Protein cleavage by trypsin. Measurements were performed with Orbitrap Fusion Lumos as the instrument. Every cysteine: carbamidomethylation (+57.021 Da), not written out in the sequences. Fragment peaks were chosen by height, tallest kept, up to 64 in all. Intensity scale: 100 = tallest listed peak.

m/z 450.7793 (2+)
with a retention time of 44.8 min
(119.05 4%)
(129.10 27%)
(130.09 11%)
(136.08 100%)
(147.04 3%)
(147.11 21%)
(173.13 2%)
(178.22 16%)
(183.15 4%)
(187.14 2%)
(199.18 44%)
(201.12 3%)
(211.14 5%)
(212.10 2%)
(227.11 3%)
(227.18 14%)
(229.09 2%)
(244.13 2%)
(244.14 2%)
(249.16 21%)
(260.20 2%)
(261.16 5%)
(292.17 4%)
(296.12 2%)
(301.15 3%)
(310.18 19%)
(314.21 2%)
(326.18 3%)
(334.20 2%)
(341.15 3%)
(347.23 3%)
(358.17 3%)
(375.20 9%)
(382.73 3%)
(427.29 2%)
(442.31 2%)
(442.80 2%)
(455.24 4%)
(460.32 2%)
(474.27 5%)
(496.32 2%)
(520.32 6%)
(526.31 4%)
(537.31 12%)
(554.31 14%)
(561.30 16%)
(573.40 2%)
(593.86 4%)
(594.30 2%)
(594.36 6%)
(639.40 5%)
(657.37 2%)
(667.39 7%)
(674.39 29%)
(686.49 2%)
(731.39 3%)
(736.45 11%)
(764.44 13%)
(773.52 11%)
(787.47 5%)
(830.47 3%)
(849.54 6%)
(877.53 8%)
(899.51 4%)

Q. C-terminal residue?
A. K, lysine.

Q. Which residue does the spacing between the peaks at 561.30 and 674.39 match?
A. Subtraction gives 113.09, which matches the residue mass of leucine or isoleucine (L/I) (113.08).

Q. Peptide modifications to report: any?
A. Negative.

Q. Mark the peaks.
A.
147.11,y1
261.16,y2
375.20,y3
474.27,y4
561.30,y5
674.39,y6
787.47,y7
227.18,b2
427.29,b4
129.10,y1-H2O
130.09,y1-NH3
244.13,y2-NH3
358.17,y3-NH3
199.18,a2
301.15,internal SVN
314.21,internal IIS

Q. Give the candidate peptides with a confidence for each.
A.
  LIISVNNK, confident, 99%

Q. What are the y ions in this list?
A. y1, y2, y3, y4, y5, y6 and y7.

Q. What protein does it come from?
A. SCD domain-containing protein (PBANKA_1320200, A0A509ASA5), residues 281 to 288 (shared; other genes: 1).

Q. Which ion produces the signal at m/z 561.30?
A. Peak at m/z 561.30, assigned y5: the last 5 residues (SVNNK), charge 1+.